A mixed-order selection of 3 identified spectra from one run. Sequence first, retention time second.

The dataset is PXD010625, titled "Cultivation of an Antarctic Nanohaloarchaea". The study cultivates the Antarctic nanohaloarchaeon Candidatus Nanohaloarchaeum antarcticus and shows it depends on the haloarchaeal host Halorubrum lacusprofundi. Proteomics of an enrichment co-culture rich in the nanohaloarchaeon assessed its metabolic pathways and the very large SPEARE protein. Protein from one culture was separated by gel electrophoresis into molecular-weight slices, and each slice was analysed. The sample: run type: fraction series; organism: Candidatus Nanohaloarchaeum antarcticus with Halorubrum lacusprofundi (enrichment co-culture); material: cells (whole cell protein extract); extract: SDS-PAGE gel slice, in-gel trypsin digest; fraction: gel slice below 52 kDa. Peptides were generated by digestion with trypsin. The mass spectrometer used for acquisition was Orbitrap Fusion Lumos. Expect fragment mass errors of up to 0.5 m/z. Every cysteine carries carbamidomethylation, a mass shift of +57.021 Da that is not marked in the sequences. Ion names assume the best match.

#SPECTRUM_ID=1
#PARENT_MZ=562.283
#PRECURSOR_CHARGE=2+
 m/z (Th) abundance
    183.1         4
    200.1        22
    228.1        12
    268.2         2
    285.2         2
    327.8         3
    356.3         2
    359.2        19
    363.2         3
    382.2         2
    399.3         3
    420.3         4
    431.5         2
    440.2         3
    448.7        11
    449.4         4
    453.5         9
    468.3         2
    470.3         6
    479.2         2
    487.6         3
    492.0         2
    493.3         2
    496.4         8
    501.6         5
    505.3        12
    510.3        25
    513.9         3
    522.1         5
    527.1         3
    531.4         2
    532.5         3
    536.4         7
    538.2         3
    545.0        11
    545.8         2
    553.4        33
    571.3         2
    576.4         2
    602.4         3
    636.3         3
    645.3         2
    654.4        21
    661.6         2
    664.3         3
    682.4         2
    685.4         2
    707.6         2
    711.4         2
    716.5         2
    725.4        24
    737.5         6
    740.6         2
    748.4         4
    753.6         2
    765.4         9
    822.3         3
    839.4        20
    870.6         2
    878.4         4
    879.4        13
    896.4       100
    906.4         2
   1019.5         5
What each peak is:
a2 200.1
b2 228.1
b3 285.2
y6 2+ 327.8
y3 359.2
y7 2+ 363.2
b4-NH3 382.2
b4 399.3
y8 2+ 420.3
y9 2+ 448.7
b5 470.3
y4-NH3 479.2
y10 2+ 505.3
b6 571.3
y6-H2O 636.3
y6 654.4
y7 725.4
b8-NH3 748.4
b8 765.4
y8-NH3 822.3
y8 839.4
y9-H2O 878.4
y9-NH3 879.4
y9 896.4
Rank 1: NLGNATGHPSR, probability 99%
Eluted at 24.9 min

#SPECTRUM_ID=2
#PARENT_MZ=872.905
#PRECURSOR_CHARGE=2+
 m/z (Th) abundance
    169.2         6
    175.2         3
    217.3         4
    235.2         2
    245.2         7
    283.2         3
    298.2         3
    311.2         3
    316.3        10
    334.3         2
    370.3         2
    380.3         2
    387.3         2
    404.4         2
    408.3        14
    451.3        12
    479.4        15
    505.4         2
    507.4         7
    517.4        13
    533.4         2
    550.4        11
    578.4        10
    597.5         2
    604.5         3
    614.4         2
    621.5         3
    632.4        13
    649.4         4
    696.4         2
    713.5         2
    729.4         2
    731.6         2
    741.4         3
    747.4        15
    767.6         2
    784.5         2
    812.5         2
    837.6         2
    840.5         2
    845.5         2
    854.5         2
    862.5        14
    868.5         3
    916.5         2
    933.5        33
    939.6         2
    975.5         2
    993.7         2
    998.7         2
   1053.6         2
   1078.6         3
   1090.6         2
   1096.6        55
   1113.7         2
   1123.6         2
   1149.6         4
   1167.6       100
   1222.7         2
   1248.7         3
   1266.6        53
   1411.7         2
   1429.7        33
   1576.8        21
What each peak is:
b2 169.2
y1 175.2
b3-H2O 298.2
b3 316.3
y3-NH3 387.3
y3 404.4
a4 451.3
b4 479.4
y4 517.4
a5 550.4
b5 578.4
a6 621.5
y5 632.4
b6 649.4
y6-H2O 729.4
y6 747.4
a7 784.5
b7 812.5
y14 2+ 837.6
y7-NH3 845.5
y7 862.5
y8 933.5
y9-H2O 1078.6
y9 1096.6
b10 1113.7
y10-H2O 1149.6
y10 1167.6
y11-H2O 1248.7
y11 1266.6
y12-H2O 1411.7
y12 1429.7
y13 1576.8
Rank 1: APFYVAYADDDLTQR, probability 90%
Eluted at 34.3 min

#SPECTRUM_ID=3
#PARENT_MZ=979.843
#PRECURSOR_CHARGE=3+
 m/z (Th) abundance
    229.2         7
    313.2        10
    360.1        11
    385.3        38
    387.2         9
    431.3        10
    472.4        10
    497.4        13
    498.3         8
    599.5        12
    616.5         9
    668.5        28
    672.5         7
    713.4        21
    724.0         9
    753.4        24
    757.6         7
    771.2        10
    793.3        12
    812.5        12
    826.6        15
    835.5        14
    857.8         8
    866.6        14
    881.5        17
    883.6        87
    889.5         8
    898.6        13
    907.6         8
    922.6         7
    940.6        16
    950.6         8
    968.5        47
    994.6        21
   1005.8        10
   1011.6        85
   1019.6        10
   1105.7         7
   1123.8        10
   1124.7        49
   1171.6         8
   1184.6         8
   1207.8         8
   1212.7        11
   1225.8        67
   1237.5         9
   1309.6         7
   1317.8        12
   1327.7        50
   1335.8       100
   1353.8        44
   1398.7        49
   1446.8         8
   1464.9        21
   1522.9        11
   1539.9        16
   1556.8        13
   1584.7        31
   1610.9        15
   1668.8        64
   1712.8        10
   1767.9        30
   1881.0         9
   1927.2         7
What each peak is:
b3 313.2
y3 385.3
y5 599.5
y6 713.4
b8 753.4
b15 2+ 793.3
y7 826.6
y8-NH3 866.6
b9 881.5
y8 883.6
b17-H2O 2+ 898.6
b17 2+ 907.6
a10 940.6
b10-H2O 950.6
b10 968.5
y9-NH3 994.6
y9 1011.6
y10 1124.7
a12 1184.6
y11-H2O 1207.8
b12 1212.7
y11 1225.8
b13-H2O 1309.6
b13 1327.7
y12-H2O 1335.8
y12 1353.8
b14 1398.7
y13-NH3 1522.9
y13 1539.9
b15 1584.7
y14 1610.9
b16 1712.8
Rank 1: GVRPTGGQQSPFDAWQTIQGLNTLPLR, probability 90%
Eluted at 39.6 min